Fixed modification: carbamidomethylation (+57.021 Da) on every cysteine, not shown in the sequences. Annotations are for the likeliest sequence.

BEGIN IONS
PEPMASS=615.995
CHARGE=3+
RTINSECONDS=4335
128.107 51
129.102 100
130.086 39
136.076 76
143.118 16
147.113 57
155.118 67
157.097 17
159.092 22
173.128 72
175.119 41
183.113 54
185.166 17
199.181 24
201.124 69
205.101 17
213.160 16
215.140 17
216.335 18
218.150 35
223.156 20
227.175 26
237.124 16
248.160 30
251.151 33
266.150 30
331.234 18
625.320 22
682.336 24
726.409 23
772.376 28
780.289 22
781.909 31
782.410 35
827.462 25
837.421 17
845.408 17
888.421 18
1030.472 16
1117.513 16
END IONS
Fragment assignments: 128.107 [a1]; 129.102 [y1-H2O]; 130.086 [y1-NH3]; 147.113 [y1]; 248.160 [y2]; 266.150 [b2-H2O]; 726.409 [y6]; 781.909 [y13^2]; 782.410 [y13^2 iso1]; 827.462 [y7]; 837.421 [y14-NH3^2]; 888.421 [b7-H2O]
Sequence: (+42.01)-LQHLENELTHDIITK
Assignment confidence: doubtful, 35%
Neutral mass: 1844.963 Da

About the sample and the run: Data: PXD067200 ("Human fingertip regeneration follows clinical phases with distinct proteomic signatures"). The sample analysed here came from Homo sapiens. Digestion: trypsin. The experiment used Q Exactive HF as its mass spectrometer.